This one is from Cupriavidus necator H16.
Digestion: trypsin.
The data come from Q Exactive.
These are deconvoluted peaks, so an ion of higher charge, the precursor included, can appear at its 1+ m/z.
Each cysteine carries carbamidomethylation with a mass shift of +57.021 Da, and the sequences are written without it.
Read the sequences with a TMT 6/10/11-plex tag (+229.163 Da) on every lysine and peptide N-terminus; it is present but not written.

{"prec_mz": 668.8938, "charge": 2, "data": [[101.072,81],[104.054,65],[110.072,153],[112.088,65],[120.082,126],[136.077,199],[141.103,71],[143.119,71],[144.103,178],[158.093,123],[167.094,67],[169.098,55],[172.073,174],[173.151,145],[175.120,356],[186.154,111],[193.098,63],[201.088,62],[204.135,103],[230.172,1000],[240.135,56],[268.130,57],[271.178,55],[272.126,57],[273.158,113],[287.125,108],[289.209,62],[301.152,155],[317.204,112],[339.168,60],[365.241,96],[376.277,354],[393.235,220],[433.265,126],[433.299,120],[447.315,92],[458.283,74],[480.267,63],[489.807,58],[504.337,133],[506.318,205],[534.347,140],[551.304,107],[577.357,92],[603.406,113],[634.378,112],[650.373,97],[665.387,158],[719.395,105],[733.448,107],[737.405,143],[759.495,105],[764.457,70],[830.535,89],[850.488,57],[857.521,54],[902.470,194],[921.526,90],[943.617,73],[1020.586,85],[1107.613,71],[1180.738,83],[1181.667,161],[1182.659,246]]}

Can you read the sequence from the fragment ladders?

A precursor at m/z 668.8938 with charge 2+ means a neutral mass of 1335.773 Da.

Starting from water plus a proton (19.018), the y series reads from the C-terminus:
y1 175.120: +156.102 = R
y 857.521: +682.401 = residues left unassigned
y 1020.586: +163.065 = Y
From the final y ion to the whole peptide (MH+): 316.19 = S with the terminal +229.16

b ions: N-terminus first, starting mass one proton (1.007):
b1 317.204: +316.197 = S with the terminal +229.16
b2 480.267: +163.063 = Y
b3 551.304: +71.037 = A
b4 650.373: +99.069 = V
b5 737.405: +87.032 = S
b6 850.488: +113.083 = L/I
b7 921.526: +71.038 = A
From the last b ion up to MH+ less water: 397.24 = residues left unassigned

b 921.526 plus y 175.120 differs from the neutral mass plus two protons by 241.14 = a gap, perhaps L/I + Q

Together the steps give SYAVSLA[241.14 Da]R, with each open stretch written as its mass. Leu and Ile weigh the same, so both are written L.

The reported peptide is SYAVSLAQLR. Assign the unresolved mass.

241.14 = QL (calculated 241.143)
Total: 1335.771 Da calculated, 1335.773 Da from the precursor.

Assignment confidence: high, 99%
Fragment matches: immonium Q = 101.072 | immonium R-17 = 112.088 | immonium Y = 136.077 | y1-17 = 158.093 | y1 = 175.120 | tag ion = 230.172 | y2-17 = 271.178 | a1 = 289.209 | b1 = 317.204 | b2 = 480.267 | b3 = 551.304 | b4 = 650.373 | b5-18 = 719.395 | b5 = 737.405 | b6 = 850.488 | y8 = 857.521 | b7 = 921.526 | y9 = 1020.586